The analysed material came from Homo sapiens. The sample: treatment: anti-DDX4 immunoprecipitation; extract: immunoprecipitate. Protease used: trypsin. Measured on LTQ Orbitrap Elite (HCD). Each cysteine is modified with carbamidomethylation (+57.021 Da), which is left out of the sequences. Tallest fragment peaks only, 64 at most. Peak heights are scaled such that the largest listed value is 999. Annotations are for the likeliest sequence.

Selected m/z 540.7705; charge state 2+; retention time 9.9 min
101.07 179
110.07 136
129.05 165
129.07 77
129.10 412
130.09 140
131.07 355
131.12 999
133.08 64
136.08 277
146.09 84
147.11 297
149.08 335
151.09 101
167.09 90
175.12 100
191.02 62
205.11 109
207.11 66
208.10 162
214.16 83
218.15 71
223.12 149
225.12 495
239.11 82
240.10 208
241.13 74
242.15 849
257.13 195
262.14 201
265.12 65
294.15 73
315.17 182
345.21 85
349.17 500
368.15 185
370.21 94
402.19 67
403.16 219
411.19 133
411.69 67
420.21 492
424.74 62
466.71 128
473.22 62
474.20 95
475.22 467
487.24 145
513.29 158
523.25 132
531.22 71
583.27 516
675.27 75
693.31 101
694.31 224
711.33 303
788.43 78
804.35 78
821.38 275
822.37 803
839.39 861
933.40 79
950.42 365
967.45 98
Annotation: y1 +K = 147.11, y2 +D = 262.14, y3 +S = 349.17, y4 +A = 420.21, y5 +Y = 583.27, y6 +Q = 711.33, y7 +Q = 839.39, y8 +Q = 967.45, b2 +LQ = 242.15, b3 +Q = 370.21, y1-H2O = 129.10, y1-NH3 = 130.09, y6-H2O = 693.31, y6-NH3 = 694.31, y7-H2O = 821.38, y7-NH3 = 822.37, y7-H2O++ = 411.19, y8-NH3 = 950.42, y8-H2O++ = 475.22, b2-NH3 = 225.12, a2 = 214.16, int. QQ = 257.13, Imm-Q = 101.07, Imm-Y = 136.08
First choice: LQQQYASDK
Match probability: 0.99
Mods: none; Elemental formula: C46H73N13O17; Calculated monoisotopic mass: 1079.5247 Da; Share of listed intensity explained: 60%; Bonds covered: 8 of 8; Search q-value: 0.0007; Source protein: Microtubule cross-linking factor 1 (MTCL1, Q9Y4B5); Protein positions: 1163-1171; Taxon: Homo sapiens; Precursor neutral mass: 1079.526 Da; Residues the ladder does not order: none